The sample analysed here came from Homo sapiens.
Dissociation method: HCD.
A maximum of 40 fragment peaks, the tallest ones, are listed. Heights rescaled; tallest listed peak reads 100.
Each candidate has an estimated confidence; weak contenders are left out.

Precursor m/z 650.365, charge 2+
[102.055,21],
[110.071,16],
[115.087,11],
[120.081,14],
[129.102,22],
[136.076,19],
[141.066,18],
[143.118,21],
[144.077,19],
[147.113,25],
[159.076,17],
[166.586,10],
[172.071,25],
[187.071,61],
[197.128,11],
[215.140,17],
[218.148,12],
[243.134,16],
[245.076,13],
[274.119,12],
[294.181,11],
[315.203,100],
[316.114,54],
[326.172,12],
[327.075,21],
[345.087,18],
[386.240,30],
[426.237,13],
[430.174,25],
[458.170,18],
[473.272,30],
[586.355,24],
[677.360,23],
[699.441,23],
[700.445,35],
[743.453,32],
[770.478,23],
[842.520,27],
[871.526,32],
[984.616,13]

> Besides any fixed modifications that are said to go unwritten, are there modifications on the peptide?
No reportable modification.

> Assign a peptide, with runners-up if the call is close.
* ADELTAILSAPAK 0.99

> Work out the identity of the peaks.
- y3, 315.203
- b2, 187.071
- b3, 316.114
- y9, 871.526
- y4, 386.240
- y5, 473.272
- y1, 147.113
- y6, 586.355
- y8, 770.478
- y7, 699.441
- y1-H2O, 129.102
- immonium E, 102.055
- int LT, 215.140
- a2, 159.076
- int EL, 243.134
- int DE, 245.076
- y10, 984.616
- y2, 218.148
- int LT-H2O, 197.128

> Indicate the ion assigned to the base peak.
At m/z 315.203: y3, corresponding to the last 3 residues (PAK), charge 1+.

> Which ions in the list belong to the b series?
b2 and b3.